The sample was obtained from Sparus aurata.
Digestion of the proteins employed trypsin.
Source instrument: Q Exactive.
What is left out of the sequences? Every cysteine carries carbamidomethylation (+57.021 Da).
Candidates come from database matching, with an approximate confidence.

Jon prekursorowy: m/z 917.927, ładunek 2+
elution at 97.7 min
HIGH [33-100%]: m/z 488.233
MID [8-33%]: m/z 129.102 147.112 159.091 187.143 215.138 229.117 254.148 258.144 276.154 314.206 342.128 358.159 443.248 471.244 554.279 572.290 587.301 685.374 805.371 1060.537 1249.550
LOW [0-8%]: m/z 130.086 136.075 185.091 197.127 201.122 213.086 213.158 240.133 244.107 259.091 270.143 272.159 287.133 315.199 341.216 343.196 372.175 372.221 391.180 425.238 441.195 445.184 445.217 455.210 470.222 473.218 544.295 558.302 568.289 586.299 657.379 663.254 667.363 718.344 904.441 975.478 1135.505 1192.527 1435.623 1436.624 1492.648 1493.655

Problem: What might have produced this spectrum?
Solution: LTGAGWGGCAVSMVPDEK
Confidence: 99%
Could also be: none in contention

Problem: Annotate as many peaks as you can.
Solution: 147.112 y1; 276.154 y2; 391.180 y3; 488.233 y4; 587.301 y5; 718.344 y6; 805.371 y7; 904.441 y8; 975.478 y9; 1135.505 y10; 1192.527 y11; 1249.550 y12; 1435.623 y13; 1492.648 y14; 215.138 b2; 272.159 b3; 343.196 b4; 586.299 b6; 129.102 y1-H2O; 130.086 y1-NH3; 258.144 y2-H2O; 470.222 y4-H2O; 197.127 b2-H2O; 254.148 b3-H2O; 568.289 b6-H2O; 187.143 a2; 315.199 a4; 558.302 a6; 185.091 int(PD-CO); 213.086 int(PD); 244.107 int(GW); 287.133 int(TGAG); 342.128 int(PDE); 441.195 int(VPDE); 159.091 immonium W; 1436.624 y13 M+1; 1493.655 y14 M+1

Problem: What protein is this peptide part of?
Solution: N-acetylgalactosamine kinase (GALK2, A0A671VW61), residues 404 to 421.

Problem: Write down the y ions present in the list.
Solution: y1, y2, y3, y4, y5, y6, y7, y8, y9, y10, y11, y12, y13 and y14.